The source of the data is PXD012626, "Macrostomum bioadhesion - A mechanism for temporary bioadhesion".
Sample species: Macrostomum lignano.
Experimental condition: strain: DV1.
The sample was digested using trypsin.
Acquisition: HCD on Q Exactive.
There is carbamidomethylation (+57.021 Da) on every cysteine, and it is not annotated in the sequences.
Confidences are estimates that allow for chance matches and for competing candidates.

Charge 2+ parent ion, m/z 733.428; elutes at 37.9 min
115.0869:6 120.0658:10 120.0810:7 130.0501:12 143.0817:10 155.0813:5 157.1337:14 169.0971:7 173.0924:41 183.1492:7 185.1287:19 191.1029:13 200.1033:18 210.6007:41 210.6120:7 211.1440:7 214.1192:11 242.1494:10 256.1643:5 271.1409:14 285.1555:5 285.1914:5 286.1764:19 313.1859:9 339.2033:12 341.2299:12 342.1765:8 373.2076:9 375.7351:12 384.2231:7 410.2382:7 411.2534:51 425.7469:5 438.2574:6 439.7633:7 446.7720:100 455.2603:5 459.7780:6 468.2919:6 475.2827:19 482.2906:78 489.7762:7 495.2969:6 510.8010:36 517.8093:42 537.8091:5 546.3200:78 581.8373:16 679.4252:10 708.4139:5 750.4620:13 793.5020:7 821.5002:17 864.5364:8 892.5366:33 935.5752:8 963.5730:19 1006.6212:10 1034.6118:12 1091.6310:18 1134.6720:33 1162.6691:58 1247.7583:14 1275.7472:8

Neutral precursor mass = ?
In daltons, 1464.841, from (m/z − 1.00728) × 2.

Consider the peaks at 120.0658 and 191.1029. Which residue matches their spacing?
Difference 71.0371, in line with alanine (A) (residue mass 71.0371).

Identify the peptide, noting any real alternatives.
LARPLQAAAAAGALAT
Reliability: 99%

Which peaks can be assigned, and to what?
120.0658 -> y1; 191.1029 -> y2; 185.1287 -> b2; 341.2299 -> b3; 679.4252 -> b6; 750.4620 -> b7; 821.5002 -> b8; 411.2534 -> b8^2; 892.5366 -> b9; 446.7720 -> b9^2; 963.5730 -> b10; 482.2906 -> b10^2; 1034.6118 -> b11; 517.8093 -> b11^2; 1091.6310 -> b12; 546.3200 -> b12^2; 1162.6691 -> b13; 581.8373 -> b13^2; 1275.7472 -> b14; 173.0924 -> y2-18; 286.1764 -> y3-18; 438.2574 -> b9-17^2; 537.8091 -> b12-17^2; 157.1337 -> a2; 793.5020 -> a8; 864.5364 -> a9; 935.5752 -> a10; 1006.6212 -> a11; 1134.6720 -> a13; 1247.7583 -> a14; 115.0869 -> int AA-28; 143.0817 -> int AA; 183.1492 -> int PL-28; 200.1033 -> int QA; 211.1440 -> int PL; 214.1192 -> int AAA; 242.1494 -> int LQ; 256.1643 -> int ALA; 271.1409 -> int QAA; 285.1555 -> int AAAA; 313.1859 -> int LQA; 339.2033 -> int PLQ; 342.1765 -> int QAAA; 384.2231 -> int LQAA; 410.2382 -> int PLQA

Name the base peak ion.
The annotation at m/z 446.7720 is b9^2, which stands for the first 9 residues (LARPLQAAA), charge 2+.